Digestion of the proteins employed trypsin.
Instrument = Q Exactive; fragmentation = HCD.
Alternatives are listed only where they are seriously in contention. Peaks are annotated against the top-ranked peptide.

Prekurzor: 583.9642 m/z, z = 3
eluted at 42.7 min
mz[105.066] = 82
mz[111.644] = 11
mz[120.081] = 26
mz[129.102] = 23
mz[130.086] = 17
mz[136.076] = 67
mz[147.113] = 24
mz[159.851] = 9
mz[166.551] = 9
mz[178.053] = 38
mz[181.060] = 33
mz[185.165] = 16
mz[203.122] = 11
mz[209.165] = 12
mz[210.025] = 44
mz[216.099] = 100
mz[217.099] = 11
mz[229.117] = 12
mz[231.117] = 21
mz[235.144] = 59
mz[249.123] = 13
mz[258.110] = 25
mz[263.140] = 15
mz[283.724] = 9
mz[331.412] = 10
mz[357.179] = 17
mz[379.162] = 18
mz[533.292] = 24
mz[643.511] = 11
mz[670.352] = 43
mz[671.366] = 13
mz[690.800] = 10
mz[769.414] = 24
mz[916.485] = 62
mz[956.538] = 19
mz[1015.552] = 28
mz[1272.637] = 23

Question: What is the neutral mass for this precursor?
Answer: Taking the proton mass 1.00728 off the m/z and then multiplying by 3 gives 1748.871 Da.

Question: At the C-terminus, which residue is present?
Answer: K, that is, lysine.

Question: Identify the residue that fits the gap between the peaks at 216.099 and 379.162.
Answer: The match is tyrosine (Y): gap 163.063, residue mass 163.063.

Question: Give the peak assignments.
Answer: {"120.081": "F immonium", "129.102": "y1-H2O", "130.086": "y1-NH3", "136.076": "Y immonium", "147.113": "y1", "216.099": "b2", "217.099": "b2 13C", "229.117": "VE internal", "235.144": "YV-CO internal", "258.110": "EQ internal", "263.140": "YV internal", "357.179": "VEQ internal", "379.162": "b3", "533.292": "y5", "670.352": "y6", "769.414": "y7", "916.485": "y8", "1015.552": "y9", "1272.637": "y11"}

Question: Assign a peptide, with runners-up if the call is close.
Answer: {"SQYVEQVFVHGESLK": 0.99}

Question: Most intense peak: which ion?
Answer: At m/z 216.099 the ion is b2, which denotes the first 2 residues (SQ), charge 1+.